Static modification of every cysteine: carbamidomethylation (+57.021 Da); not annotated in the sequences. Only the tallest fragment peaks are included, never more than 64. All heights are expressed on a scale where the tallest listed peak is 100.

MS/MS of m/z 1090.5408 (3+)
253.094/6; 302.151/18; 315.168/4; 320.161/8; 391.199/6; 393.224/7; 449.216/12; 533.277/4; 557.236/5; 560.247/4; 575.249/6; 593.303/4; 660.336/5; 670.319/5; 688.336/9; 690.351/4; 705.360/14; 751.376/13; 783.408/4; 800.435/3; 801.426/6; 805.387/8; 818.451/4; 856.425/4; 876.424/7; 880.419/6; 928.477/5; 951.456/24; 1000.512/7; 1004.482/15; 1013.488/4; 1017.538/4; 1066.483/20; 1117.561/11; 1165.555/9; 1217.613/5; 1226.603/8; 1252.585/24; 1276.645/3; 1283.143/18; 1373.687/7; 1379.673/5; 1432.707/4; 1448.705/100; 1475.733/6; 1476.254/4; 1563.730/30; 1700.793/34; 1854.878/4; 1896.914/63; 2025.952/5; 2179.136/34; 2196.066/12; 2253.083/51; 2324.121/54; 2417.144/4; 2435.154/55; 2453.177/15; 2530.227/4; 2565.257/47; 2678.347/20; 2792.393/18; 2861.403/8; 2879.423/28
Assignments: 393.224 (y(3)); 593.303 (y(5)); 751.376 (y(7)); 880.419 (y(8)); 951.456 (y(9)); 1066.483 (y(10)); 1165.555 (y(11)); 1252.585 (y(12)); 1448.705 (y(14)); 1563.730 (y(15)); 1700.793 (y(16)); 1896.914 (y(18)); 2025.952 (y(19)); 1013.488 (y(19)++); 2196.066 (y(21)); 2253.083 (y(22)); 2324.121 (y(23)); 1226.603 (y(24)++); 2565.257 (y(25)); 1283.143 (y(25)++); 2678.347 (y(26)); 2792.393 (y(27)); 2879.423 (y(28)); 1475.733 (y(29)++); 320.161 (b(3)); 391.199 (b(4)); 705.360 (b(7)); 818.451 (b(8)); 1017.538 (b(10)); 1004.482 (y(19)-H2O++); 2435.154 (y(24)-NH3); 2861.403 (y(28)-H2O); 302.151 (b(3)-H2O); 575.249 (b(6)-NH3); 688.336 (b(7)-NH3); 800.435 (b(8)-H2O); 1000.512 (b(10)-NH3); 253.094 (HD internal); 315.168 (SNL internal); 449.216 (PVHD internal)
Best candidate: ATFASNLLQAGGIEPVHDPVSVDAESAAEAFR
Posterior probability: 0.99
Modified residues: none
Elemental formula: C143H221N39O49
Theoretical neutral mass: 3268.6000 Da
Precursor mass error: +0.2 ppm
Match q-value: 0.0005
Measured neutral mass: 3268.601 Da
Residues whose order the peaks leave open: A1-F3, G12-I13, P15-V16, P19-V20, S26-A27, A28-E29, A30-R32

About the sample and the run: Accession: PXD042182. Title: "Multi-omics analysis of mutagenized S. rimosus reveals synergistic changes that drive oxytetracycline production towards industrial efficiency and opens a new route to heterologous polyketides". Sample origin: Streptomyces rimosus subsp. rimosus. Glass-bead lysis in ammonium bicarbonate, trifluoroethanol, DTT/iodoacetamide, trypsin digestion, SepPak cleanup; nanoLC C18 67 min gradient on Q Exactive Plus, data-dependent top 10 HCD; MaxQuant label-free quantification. Conditions of this sample: material: cells. Cleaved with trypsin. Fragment peaks have been charge-reduced to 1+ wherever their charge could be determined.